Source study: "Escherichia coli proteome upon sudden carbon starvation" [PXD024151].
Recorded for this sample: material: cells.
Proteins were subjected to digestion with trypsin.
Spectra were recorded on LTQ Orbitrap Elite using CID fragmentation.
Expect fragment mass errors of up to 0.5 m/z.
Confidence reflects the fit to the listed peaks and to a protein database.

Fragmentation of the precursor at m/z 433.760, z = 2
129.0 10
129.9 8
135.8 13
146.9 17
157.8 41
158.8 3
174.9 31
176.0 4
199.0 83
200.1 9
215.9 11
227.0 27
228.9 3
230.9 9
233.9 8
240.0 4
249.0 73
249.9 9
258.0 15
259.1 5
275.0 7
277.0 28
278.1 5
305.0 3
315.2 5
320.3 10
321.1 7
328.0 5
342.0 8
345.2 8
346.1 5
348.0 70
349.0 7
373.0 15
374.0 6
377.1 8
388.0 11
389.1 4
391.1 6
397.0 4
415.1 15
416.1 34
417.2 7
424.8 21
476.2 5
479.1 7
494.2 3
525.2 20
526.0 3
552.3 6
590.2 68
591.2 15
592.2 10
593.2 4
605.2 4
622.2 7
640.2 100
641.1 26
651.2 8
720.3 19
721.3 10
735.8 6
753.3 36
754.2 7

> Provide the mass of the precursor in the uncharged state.
Using (m/z − 1.00728) × 2, the mass is 865.505 Da.

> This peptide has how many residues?
It contains 7 residues.

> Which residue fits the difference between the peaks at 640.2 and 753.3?
Difference 113.1, in line with leucine or isoleucine (L/I) (residue mass 113.1).

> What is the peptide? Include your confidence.
LLDHLQK
Confidence: very strong, 99%
Alternative assignments: none close

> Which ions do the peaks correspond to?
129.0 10 y(1)-18
129.9 8 ?
135.8 13 ?
146.9 17 y(1)
157.8 41 ?
158.8 3 ?
174.9 31 ?
176.0 4 ?
199.0 83 a(2)
200.1 9 ?
215.9 11 ?
227.0 27 b(2)
228.9 3 ?
230.9 9 ?
233.9 8 ?
240.0 4 ?
249.0 73 ?
249.9 9 ?
258.0 15 y(2)-17
259.1 5 ?
275.0 7 y(2)
277.0 28 ?
278.1 5 ?
305.0 3 ?
315.2 5 ?
320.3 10 ?
321.1 7 ?
328.0 5 ?
342.0 8 b(3)
345.2 8 ?
346.1 5 ?
348.0 70 ?
349.0 7 ?
373.0 15 ?
374.0 6 ?
377.1 8 y(6)(2+)
388.0 11 y(3)
389.1 4 y(3) isotope
391.1 6 ?
397.0 4 ?
415.1 15 ?
416.1 34 ?
417.2 7 ?
424.8 21 p-18(2+)
476.2 5 ?
479.1 7 b(4)
494.2 3 ?
525.2 20 y(4)
526.0 3 y(4) isotope
552.3 6 ?
590.2 68 ?
591.2 15 ?
592.2 10 ?
593.2 4 ?
605.2 4 ?
622.2 7 y(5)-18
640.2 100 y(5)
641.1 26 y(5) isotope
651.2 8 ?
720.3 19 b(6)
721.3 10 b(6) isotope
735.8 6 ?
753.3 36 y(6)
754.2 7 y(6) isotope

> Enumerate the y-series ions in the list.
y1, y2, y3, y4, y5 and y6.